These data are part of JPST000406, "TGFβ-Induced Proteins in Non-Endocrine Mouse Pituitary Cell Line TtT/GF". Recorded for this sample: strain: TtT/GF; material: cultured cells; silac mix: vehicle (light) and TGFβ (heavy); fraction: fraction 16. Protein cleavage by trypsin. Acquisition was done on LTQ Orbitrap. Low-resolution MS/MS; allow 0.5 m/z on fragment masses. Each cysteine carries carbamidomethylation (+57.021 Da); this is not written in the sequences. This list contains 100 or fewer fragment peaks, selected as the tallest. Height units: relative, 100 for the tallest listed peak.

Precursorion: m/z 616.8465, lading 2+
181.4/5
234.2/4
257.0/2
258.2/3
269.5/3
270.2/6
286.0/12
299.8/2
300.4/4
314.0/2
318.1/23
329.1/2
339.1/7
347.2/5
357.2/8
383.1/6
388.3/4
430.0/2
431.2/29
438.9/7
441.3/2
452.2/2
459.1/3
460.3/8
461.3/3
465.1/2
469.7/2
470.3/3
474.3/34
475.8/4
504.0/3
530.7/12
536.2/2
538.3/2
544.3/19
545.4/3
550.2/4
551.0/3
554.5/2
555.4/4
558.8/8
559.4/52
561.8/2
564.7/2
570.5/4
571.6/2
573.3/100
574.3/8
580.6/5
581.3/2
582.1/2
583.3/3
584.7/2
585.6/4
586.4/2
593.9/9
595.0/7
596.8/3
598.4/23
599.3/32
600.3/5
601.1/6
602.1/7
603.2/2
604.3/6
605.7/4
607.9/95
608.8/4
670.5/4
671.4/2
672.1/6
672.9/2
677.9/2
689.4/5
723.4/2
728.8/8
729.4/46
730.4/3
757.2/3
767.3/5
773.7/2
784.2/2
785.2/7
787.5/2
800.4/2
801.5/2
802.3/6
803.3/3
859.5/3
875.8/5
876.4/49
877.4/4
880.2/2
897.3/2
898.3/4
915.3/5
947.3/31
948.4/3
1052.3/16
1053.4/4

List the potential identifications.
* DGLAFNALIHR(+6.02) (0.99)

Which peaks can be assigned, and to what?
y2 (318.1), y3 (431.2), y4 (544.3), y6 (729.4), y7 (876.4), y8 (947.3), y8++ (474.3), y9++ (530.7), y10++ (559.4), b3 (286.0), b4 (357.2), b7 (689.4), b8 (802.3), b9 (915.3), b10 (1052.3), y5-NH3 (598.4), b4-H2O (339.1), b8-H2O (784.2), b9-H2O (897.3), a4 (329.1), p-H2O++ (607.9), y4 M+1 (545.4), y6 M+1 (730.4), b8 M+1 (803.3), y7 M+1 (877.4), y8 M+1 (948.4), b10 M+1 (1053.4)